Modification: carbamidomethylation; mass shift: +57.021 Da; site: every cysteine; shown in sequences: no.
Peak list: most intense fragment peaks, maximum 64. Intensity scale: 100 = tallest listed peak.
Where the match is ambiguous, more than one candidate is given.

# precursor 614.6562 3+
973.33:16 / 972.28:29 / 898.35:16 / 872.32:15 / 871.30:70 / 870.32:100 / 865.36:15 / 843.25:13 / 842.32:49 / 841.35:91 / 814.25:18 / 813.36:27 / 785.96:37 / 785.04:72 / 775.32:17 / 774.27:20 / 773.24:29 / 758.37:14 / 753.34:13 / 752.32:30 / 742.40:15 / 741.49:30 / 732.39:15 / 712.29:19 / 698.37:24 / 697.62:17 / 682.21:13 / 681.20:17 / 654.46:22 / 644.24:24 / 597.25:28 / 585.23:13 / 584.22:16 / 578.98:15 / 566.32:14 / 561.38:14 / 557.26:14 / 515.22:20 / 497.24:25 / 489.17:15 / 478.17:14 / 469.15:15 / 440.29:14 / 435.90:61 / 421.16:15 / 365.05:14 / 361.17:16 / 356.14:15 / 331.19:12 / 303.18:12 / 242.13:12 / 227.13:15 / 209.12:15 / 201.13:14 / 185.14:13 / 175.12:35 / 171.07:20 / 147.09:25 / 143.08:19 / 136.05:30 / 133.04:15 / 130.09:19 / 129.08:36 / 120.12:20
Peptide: RLNLSQEMPEELVQR (confidence 99%)
PTMs: none | Elemental formula: C77H132N24O26S | Calculated monoisotopic mass: 1840.9465 Da | Precursor error: +0.1 ppm | Matched intensity: 43% | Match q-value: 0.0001 | Source protein: Eukaryotic translation initiation factor 3 subunit E (eIF3e, O77410) | Observed mass: 1840.947 Da
Marked peaks:
- y1, 175.12
- y2, 303.18
- y4, 515.22
- y5, 644.24
- y6, 773.24
- y7, 870.32
- y7++, 435.90
- b2++, 136.05
- b4, 497.24
- b5, 584.22
- b6, 712.29
- b7, 841.35
- b7++, 421.16
- a1, 129.08
- a2, 242.13
- a3, 356.14
- b7 13C, 842.32
- y7 13C, 871.30

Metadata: Organisms in this study: Drosophila melanogaster and Homo sapiens. Recorded for this sample: strain: S2. The proteins underwent trypsin digestion. Run on Orbitrap Fusion. The fragment scans are low resolution (about ±0.5 m/z).